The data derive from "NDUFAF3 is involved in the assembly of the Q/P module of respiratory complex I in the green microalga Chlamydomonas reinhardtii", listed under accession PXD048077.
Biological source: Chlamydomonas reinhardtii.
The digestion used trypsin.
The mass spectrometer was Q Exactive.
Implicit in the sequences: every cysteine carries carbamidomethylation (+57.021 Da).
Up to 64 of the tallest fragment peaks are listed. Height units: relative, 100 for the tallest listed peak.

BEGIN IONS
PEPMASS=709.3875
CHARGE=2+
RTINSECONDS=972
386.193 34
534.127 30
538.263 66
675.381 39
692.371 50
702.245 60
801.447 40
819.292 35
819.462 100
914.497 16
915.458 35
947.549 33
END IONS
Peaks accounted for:
y9 819.462
y10 947.549
b11 915.458
y9-H2O 801.447
What it could be:
#1 GGAGDIKSSAAASVVK (0.60)
#2 other (0.40)